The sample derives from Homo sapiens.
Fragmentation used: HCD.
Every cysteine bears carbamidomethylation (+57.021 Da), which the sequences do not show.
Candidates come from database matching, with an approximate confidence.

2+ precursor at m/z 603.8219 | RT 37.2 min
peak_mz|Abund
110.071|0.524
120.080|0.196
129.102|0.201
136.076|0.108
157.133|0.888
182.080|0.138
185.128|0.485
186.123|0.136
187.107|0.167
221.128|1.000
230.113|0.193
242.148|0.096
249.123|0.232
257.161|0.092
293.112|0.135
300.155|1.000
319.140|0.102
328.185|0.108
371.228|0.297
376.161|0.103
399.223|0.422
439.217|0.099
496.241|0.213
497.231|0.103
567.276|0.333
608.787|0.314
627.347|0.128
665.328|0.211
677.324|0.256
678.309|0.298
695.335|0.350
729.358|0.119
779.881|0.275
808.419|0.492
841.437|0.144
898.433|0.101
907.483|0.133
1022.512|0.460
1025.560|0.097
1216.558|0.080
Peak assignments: 136.076 -> Y immonium | 157.133 -> a2 | 182.080 -> y1 | 185.128 -> b2 | 186.123 -> internal GK | 242.148 -> internal IQ | 257.161 -> internal AGK | 293.112 -> y2-H2O | 300.155 -> b3 | 328.185 -> internal LDV | 371.228 -> a4 | 399.223 -> b4 | 439.217 -> y3 | 496.241 -> y4 | 567.276 -> y5 | 677.324 -> y6-H2O | 678.309 -> y6-NH3 | 695.335 -> y6 | 808.419 -> y7 | 907.483 -> y8 | 1022.512 -> y9 | 1025.560 -> b10
Ranked matches:
- ALDVIQAGKEY [0.99]
Modifications: none
Formula: C54H87N13O18
Calculated monoisotopic mass: 1205.6292 Da
Intensity explained: 61%
Bonds covered: 8 of 10
Source protein: DnaJ homolog subfamily C member 8 (DNAJC8, O75937)
Protein positions: 119-129